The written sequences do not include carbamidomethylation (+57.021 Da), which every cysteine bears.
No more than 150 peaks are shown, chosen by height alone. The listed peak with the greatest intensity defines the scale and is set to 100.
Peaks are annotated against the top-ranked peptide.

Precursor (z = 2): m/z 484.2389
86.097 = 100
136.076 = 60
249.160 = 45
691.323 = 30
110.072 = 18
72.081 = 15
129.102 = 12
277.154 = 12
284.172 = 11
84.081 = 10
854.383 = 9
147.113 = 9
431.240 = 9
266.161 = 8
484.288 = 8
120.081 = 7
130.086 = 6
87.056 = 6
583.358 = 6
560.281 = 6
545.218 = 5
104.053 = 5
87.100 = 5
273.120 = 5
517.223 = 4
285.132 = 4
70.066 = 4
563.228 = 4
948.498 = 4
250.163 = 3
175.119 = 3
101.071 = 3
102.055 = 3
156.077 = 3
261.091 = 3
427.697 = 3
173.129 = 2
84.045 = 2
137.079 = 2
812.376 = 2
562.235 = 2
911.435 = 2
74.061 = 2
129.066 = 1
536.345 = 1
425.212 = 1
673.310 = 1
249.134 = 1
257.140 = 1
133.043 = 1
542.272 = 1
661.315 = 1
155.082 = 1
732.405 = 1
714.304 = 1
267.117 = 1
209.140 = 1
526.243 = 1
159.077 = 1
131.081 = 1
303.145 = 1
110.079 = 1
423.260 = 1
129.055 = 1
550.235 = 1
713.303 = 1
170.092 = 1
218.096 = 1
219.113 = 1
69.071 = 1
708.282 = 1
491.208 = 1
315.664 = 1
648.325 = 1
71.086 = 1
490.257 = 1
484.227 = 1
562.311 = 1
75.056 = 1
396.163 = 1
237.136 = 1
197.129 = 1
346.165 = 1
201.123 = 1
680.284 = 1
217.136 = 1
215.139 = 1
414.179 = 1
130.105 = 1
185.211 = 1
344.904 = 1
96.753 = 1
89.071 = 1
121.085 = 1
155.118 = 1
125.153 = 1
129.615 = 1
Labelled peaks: 147.113 -> y1 +K | 284.172 -> y2 +H | 431.240 -> y3 +F | 560.281 -> y4 +E | 691.323 -> y5 +M | 346.165 -> y5++ | 854.383 -> y6 +Y | 427.697 -> y6++ | 277.154 -> b2 +LY | 129.102 -> y1-H2O | 130.086 -> y1-NH3 | 266.161 -> y2-H2O | 542.272 -> y4-H2O | 673.310 -> y5-H2O | 249.160 -> a2 | 257.140 -> internal-FH-CO | 261.091 -> internal-ME | 285.132 -> internal-FH | 414.179 -> internal-EFH | 545.218 -> internal-MEFH | 84.045 -> imm E-H2O | 84.081 -> imm K-NH3 | 86.097 -> imm L/I | 102.055 -> imm E | 104.053 -> imm M | 110.072 -> imm H | 120.081 -> imm F | 136.076 -> imm Y | 87.100 -> imm L/I isotope | 121.085 -> imm F isotope | 130.105 -> y1-H2O isotope | 137.079 -> imm Y isotope | 250.163 -> a2 isotope
Candidate: LYMEFHK [0.99]
Mods: none
Elemental formula: C46H66N10O11S
Calculated mass: 966.4633 Da
Explained intensity: 76%
Measured neutral mass: 966.463 Da
Order not fixed by the main ion series: none

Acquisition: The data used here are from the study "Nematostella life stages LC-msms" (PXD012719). Sample origin: Nematostella vectensis. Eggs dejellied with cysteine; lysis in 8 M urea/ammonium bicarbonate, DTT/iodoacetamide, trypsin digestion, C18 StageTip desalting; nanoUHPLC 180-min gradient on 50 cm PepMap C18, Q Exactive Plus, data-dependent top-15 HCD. Proteins were proteolysed with trypsin. Charge deconvolution was applied to those fragments whose charge was readable.